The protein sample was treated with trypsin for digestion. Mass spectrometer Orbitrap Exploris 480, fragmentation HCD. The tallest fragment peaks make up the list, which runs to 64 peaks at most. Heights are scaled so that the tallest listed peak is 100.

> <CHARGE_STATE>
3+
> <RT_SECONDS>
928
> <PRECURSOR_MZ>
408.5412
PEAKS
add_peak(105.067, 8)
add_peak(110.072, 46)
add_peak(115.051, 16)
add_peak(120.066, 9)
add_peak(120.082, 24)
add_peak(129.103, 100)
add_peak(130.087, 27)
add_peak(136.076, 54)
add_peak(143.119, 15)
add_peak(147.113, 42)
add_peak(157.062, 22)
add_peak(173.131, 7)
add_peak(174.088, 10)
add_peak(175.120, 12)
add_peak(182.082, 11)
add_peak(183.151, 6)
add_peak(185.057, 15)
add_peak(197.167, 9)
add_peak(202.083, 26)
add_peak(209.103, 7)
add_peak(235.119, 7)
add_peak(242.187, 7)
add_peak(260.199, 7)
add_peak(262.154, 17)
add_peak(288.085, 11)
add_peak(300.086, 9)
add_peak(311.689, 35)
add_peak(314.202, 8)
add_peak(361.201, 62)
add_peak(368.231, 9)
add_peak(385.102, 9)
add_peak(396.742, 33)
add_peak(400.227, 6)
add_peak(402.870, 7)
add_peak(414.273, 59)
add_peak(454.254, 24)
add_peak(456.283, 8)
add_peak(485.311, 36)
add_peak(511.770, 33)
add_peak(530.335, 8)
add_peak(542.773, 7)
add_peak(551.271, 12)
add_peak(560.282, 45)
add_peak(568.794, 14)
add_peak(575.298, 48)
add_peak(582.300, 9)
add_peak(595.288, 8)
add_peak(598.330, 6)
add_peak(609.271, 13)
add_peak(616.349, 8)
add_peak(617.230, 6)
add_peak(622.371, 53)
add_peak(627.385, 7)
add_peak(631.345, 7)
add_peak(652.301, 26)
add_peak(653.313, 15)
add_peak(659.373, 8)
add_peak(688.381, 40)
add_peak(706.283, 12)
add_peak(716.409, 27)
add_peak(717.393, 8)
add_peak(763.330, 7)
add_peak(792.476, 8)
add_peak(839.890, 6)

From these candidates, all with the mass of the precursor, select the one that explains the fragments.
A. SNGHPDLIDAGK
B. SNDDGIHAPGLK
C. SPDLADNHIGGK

Answer: B
Matched b and y ions per candidate: 4 for A, 13 for B and 2 for C.

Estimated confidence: 99%
Fragment ions:
mz,ion
110.072,immonium H
129.103,y1-H2O
130.087,y1-NH3
147.113,y1
174.088,a2
185.057,b2-NH3
202.083,b2
209.103,int. HA
242.187,y2-H2O
260.199,y2
288.085,int. DDG
300.086,b3-NH3
311.689,y6 2+
368.231,y7 2+
396.742,y8 2+
414.273,y4
454.254,y9 2+
485.311,y5
511.770,y10 2+
560.282,y11-NH3 2+
568.794,y11 2+
622.371,y6
792.476,y8